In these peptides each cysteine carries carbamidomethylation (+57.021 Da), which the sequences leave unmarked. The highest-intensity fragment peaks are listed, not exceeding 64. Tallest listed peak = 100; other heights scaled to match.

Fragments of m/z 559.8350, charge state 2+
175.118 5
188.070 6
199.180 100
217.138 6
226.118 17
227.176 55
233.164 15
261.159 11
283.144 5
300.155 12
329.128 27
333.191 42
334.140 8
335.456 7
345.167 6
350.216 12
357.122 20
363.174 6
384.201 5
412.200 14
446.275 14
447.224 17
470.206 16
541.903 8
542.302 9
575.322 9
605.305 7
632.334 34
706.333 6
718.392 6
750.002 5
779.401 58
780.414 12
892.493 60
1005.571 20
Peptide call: ILLFGELWK - 99%
Mods: none
Chemical formula: C57H87N11O12
Theoretical neutral mass: 1117.6536 Da
Matched intensity: 69%
Bond coverage: 7 of 8
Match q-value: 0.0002
Protein match: Uncharacterized protein LOC101675993 (LOC101675993, A0A8U0S2K1)
Position in protein: 33-41
Measured neutral mass: 1117.655 Da
Stretches of unproven order: W8-K9
Ions assigned: 199.180 (a2); 227.176 (b2); 233.164 (int(LF-CO)); 261.159 (int(LF)); 300.155 (int(GEL)); 333.191 (y2); 334.140 (int(FGE)); 446.275 (y3); 447.224 (int(LFGE)); 575.322 (y4); 632.334 (y5); 779.401 (y6); 892.493 (y7); 1005.571 (y8)

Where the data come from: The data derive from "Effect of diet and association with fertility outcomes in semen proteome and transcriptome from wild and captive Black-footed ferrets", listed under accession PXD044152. Taxonomy: Mustela nigripes. Sample details: material: semen (pooled by diet group); method: C18 nanoLC 60 min, Orbitrap Exploris 480, data-dependent acquisition. Digestion was done with trypsin.